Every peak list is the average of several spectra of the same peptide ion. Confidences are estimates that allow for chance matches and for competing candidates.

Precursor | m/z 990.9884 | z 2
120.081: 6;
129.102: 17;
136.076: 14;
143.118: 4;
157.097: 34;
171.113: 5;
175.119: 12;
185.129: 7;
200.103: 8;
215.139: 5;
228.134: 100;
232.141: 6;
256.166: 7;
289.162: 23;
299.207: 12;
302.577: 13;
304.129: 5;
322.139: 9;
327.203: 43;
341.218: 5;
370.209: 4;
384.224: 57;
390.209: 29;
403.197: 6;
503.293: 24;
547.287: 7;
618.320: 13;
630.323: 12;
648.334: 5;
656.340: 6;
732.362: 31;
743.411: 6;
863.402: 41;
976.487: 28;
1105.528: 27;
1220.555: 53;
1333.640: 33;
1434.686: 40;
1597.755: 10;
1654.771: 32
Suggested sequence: [+43.0058]-LAVGYTLDELMNDITGGR (confident)
PTMs: carbamylation on the N-terminus; Chemical formula: C84H137N23O30S; Intensity explained: 92%; Bonds covered: 17 of 17; Protein's organism: Escherichia coli
Fragment ions:
ion	m/z
y1	175.119
y2	232.141
y3	289.162
y4	390.209
y5	503.293
y6	618.320
y7	732.362
y8	863.402
y9	976.487
y10	1105.528
y11	1220.555
y12	1333.640
y13	1434.686
y14	1597.755
y15	1654.771
b1	157.097
b2	228.134
b3	327.203
b4	384.224
b5	547.287
b6	648.334
b6-H2O	630.323
b7-H2O	743.411
a1	129.102
a3	299.207
int(AV-CO)	143.118
int(AV)	171.113
int(TL)	215.139
int(GYT-H2O)	304.129
int(GYT)	322.139
Imm-Y	136.076

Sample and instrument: Sampled organism(s): Escherichia coli. Fragmented by HCD.